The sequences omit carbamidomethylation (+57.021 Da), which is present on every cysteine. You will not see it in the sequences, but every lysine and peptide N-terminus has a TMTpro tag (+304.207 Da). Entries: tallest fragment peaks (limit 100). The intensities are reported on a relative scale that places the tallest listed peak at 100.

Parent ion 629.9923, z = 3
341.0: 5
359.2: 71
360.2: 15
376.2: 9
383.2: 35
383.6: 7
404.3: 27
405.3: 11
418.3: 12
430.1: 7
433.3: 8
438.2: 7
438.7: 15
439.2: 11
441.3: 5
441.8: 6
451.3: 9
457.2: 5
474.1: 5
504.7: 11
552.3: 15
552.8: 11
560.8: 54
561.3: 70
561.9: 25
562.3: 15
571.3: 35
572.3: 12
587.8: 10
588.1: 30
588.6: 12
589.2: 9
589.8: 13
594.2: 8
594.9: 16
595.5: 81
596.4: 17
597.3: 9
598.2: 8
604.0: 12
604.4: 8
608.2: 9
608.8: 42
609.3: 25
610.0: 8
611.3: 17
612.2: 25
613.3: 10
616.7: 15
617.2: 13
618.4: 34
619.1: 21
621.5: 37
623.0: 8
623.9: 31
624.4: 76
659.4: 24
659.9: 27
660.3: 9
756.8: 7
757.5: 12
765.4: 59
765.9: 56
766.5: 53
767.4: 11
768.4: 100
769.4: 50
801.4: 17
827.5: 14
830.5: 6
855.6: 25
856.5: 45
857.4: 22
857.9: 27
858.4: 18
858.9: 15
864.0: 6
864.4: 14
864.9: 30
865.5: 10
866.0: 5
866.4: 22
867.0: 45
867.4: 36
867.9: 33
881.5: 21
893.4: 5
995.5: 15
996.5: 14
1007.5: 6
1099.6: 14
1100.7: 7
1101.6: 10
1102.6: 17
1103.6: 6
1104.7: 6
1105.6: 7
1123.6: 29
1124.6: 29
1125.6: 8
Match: SGFGDLNQHGPDAIR (99%)
Molecular formula: C75[13C]7H127N23[15N]2O26
Monoisotopic mass: 1886.9560 Da
Error: -0.5 ppm
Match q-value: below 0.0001
Observed mass: 1886.955 Da
Residues whose order the peaks leave open: S1-G4, H9-G10, A13-R15
Peak annotations: b5 768.4, precursor-H2O^3+ 624.4, y3 359.2, y10^2+ 561.3, b12^2+ or y7 765.4, b5 isotope 769.4, y7^2+ 383.2, y5 571.3, y11^2+ 618.4, b8 1123.6, b10^2+ 659.4, b6 881.5, y6-NH3 611.3, y3 isotope 360.2, b7 995.5, y5 isotope 572.3, b8-H2O 1105.6, y9 1007.5, y4 474.1, y4-NH3 457.2, y8 893.4

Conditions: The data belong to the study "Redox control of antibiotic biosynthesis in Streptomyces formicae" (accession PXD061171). The sample under study is from Streptomyces formicae. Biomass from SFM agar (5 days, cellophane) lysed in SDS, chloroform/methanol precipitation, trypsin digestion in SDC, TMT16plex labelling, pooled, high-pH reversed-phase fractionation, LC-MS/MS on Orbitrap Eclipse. The sample: material: whole-cell biomass; medium: SFM agar; time: 5 days growth. Protein digestion was performed with trypsin. Precursors were fragmented using CID; instrument: Orbitrap Eclipse. Fragment masses are of low resolution, good to about 0.5 m/z.